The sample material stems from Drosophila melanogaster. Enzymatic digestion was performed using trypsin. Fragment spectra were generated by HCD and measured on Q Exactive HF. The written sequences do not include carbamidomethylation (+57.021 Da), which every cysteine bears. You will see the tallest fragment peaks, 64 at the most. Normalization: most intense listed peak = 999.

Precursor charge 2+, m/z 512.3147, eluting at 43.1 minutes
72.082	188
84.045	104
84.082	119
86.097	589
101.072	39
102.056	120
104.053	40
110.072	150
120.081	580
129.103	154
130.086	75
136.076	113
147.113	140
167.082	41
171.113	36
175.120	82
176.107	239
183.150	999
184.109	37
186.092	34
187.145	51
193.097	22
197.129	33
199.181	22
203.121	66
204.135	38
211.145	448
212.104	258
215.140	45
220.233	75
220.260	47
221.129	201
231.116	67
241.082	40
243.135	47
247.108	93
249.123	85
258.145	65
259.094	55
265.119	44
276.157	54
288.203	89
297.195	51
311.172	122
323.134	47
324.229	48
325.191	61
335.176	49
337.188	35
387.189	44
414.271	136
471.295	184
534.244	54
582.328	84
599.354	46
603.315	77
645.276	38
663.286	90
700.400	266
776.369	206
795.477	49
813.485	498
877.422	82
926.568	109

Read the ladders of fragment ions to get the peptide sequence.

Converting the precursor at m/z 512.3147 (2+) to neutral mass gives 1022.615 Da.

y ions: C-terminus first, starting mass water plus a proton (19.018):
y1 147.113: +128.095 = K
y? 414.271: +267.158 = a gap (residues unknown)
y? 471.295: +57.024 = G
y? 599.354: +128.059 = Q
y? 700.400: +101.046 = T
y? 813.485: +113.085 = L/I
y? 926.568: +113.083 = L/I
Remaining mass between the last y ion and MH+: 97.05 = P

The b ladder begins at 1.007 (a proton) and is read from the N-terminus:
b2 211.145: +210.138 = maybe L/I + P; order not shown
b3 324.229: +113.084 = L/I

What the steps support is PLLTQG{267.158}K; they leave the rest open. I and L are not distinguished.

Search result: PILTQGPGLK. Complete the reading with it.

267.158 Da is PGL, whose residues add up to 267.158.
Calculated mass 1022.612 Da; observed 1022.615 Da.

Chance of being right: 99%
Assigned peaks: 84.045 = immonium Q-NH3, 84.082 = immonium K-NH3, 86.097 = immonium L/I, 101.072 = immonium Q, 129.103 = y1-H2O, 130.086 = y1-NH3, 147.113 = y1, 171.113 = GL internal, 183.150 = a2, 187.145 = LT-CO internal, 197.129 = LT-H2O internal, 211.145 = b2, 212.104 = GPG internal, 215.140 = LT internal, 324.229 = b3, 325.191 = GPGL internal, 414.271 = y4, 471.295 = y5, 582.328 = y6-NH3, 599.354 = y6, 700.400 = y7, 795.477 = y8-H2O, 813.485 = y8, 926.568 = y9